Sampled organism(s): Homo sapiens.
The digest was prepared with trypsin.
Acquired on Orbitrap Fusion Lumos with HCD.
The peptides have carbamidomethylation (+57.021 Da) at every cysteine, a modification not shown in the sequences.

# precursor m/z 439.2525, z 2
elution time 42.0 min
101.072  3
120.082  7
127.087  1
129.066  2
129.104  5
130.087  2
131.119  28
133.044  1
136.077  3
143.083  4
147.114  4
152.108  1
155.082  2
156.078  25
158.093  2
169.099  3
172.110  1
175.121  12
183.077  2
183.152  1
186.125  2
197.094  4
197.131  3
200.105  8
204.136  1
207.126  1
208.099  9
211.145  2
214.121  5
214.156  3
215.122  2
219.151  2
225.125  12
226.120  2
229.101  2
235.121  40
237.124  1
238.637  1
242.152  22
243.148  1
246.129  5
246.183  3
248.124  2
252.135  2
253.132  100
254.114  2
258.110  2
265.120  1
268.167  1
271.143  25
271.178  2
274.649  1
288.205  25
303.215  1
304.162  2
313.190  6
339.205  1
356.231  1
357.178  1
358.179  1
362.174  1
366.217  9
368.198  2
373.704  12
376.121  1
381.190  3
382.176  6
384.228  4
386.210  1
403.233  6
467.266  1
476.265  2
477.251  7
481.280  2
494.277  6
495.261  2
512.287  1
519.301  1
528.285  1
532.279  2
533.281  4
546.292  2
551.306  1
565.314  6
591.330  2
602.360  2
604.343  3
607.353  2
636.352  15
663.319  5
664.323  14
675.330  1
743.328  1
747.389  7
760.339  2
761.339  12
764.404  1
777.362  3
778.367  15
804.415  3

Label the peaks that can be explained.
m/z 253.132: y2
m/z 235.121: y2-H2O
m/z 156.078: y1
m/z 271.143: int QAA
m/z 242.152: b2
m/z 636.352: y6
m/z 225.125: b2-NH3
m/z 366.217: y3
m/z 477.251: y4-NH3
m/z 747.389: y7-NH3
m/z 565.314: y5
m/z 313.190: b3
m/z 494.277: y4
m/z 384.228: b4
m/z 101.072: immonium Q
m/z 214.156: a2
m/z 476.265: y4-H2O
m/z 495.261: b5-NH3
m/z 356.231: a4
m/z 339.205: int QLP
m/z 274.649: y5-NH3^2
m/z 512.287: b5

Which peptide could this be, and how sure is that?
1. LQAAQLPH [0.99]

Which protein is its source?
Macrosialin (CD68, P34810), residues 297 to 304.

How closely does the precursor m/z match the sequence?
We calculate m/z 439.2482, so the error is +9.9 ppm.